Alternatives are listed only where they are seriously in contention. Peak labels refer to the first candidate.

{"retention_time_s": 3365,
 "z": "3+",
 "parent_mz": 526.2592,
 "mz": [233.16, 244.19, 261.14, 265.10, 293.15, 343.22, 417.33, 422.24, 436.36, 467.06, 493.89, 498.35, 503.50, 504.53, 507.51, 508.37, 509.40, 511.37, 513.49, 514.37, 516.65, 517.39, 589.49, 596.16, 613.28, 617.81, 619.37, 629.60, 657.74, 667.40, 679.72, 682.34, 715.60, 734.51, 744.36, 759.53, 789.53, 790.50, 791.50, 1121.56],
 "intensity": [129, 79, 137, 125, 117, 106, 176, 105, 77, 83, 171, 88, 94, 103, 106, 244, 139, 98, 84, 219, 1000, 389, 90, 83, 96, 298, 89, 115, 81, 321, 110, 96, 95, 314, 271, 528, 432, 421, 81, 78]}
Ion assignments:
  667.40 b14 2+
  734.51 y6
  617.81 b13 2+
  744.36 b9
  417.33 y7 2+
  343.22 y3
  422.24 b10 2+
  511.37 y9 2+
  613.28 b8
  619.37 y5
  244.19 y2
  1121.56 b12
Proposed peptide: APSEGGGGMVDYLVPK (confidence 0.90)
Theoretical neutral mass: 1575.7603 Da; Precursor error: -2.9 ppm; Matched intensity: 27%; Bonds covered: 8 of 15; From protein: Arabinogalactan oligomer / maltooligosaccharide transport system permease protein (SAMN02745229_03144, A0A1M6BEH7); Residues: 43-58; Order not fixed by the main ion series: A1-G7, P15-K16

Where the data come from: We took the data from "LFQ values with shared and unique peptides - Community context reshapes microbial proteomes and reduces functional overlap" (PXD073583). Sample details: medium: YCFA medium. Proteins were cut into peptides with trypsin. For these spectra the fragmentation method was CID. Fragment m/z values are accurate only to about 0.5.